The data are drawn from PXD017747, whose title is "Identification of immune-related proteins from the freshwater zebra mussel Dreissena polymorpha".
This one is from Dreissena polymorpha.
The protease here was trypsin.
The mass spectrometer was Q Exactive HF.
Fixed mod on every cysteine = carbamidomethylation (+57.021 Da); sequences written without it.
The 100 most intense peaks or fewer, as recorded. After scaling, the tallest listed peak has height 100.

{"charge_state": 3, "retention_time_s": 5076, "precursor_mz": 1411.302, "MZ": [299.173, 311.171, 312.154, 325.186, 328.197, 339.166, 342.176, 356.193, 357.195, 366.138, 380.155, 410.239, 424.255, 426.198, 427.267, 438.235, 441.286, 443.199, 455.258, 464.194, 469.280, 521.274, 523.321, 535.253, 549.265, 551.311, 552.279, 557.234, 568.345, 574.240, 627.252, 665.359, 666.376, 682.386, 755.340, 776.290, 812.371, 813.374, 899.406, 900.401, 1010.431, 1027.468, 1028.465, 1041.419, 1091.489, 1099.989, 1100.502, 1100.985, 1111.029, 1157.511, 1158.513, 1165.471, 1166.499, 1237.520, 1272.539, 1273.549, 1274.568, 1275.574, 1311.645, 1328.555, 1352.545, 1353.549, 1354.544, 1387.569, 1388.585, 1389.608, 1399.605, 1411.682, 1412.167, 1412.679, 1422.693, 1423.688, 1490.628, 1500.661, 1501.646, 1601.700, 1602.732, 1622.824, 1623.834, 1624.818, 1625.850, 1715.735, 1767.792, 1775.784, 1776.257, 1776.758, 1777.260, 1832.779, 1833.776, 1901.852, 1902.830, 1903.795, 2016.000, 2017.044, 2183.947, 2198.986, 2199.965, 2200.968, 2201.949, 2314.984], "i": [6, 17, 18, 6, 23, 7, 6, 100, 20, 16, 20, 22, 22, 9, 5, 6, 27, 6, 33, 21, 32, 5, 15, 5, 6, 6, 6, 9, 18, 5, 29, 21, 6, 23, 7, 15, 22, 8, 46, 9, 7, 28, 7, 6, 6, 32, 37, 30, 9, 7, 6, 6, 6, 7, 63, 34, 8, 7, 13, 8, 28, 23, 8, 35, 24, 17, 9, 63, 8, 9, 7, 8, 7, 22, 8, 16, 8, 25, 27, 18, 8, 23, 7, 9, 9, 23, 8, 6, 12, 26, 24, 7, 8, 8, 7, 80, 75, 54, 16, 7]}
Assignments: int. GQI (299.173); int. VNP (311.171); int. PDV (312.154); a4 (328.197); b4-NH3 (339.166); b4 (356.193); b4 iso1 (357.195); int. IVNP (424.255); int. VNPD (426.198); a5 (441.286); int. PDVM (443.199); int. QIVN (455.258); y3 (464.194); b5 (469.280); b6-NH3 (551.311); b6 (568.345); int. PDVMM (574.240); y4 (627.252); b7-NH3 (665.359); b7 (682.386); y5 (755.340); y6 (812.371); y6 iso1 (813.374); y7 (899.406); y8-NH3 (1010.431); y8 (1027.468); y8 iso1 (1028.465); y18-NH3++ (1091.489); y18++ (1099.989); y19++ (1157.511); y10 (1272.539); y10 iso1 (1273.549); y11 (1387.569); y11 iso1 (1388.585); y12 (1500.661); y13 (1601.700); y14 (1715.735); y31++ (1775.784); y32++ (1832.779); y15 (1901.852); y18 (2198.986)
Proposed sequence: IGGQIVNPDVMMSDFSGGIDPAEWNTLDNMQSGKYCER (90%)
Mods: only the fixed ones | Formula: C179H275N49O62S4 | Calculated monoisotopic mass: 4230.8755 Da | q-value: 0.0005 | Precursor neutral mass: 4230.884 Da